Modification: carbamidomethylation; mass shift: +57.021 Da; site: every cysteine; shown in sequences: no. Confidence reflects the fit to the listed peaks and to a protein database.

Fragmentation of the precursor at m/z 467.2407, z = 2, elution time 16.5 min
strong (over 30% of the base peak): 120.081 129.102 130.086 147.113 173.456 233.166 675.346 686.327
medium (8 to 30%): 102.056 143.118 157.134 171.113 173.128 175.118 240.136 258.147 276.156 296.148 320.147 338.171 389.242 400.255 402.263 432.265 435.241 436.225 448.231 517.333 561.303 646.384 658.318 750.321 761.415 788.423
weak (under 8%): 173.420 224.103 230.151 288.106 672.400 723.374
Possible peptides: {"[Acetyl]-MNEKLEK": "99%"}
Modified residues: acetylation on the N-terminus; Chemical formula: C39H68N10O14S; Bond coverage: 5 of 6; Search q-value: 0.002; Species: Fusobacterium nucleatum; Residues whose order the peaks leave open: M1-N2
Peak identities: 129.102 y1-H2O; 147.113 y1; 130.086 y1-NH3; 658.318 b5; 258.147 y2-H2O; 646.384 y5; 276.156 y2; 389.242 y3; 102.056 imm(E); 517.333 y4; 288.106 b2

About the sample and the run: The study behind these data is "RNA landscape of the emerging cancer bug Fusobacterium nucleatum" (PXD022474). The sample analysed here came from Fusobacterium nucleatum subsp. nucleatum ATCC 23726. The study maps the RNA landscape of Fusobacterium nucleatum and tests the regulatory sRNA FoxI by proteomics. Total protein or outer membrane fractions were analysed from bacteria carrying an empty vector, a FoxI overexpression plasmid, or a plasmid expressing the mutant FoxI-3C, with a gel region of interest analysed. Recorded for this sample: strain: ATCC 23726. enzyme=trypsin. Which instrument and fragmentation? Orbitrap Fusion and HCD.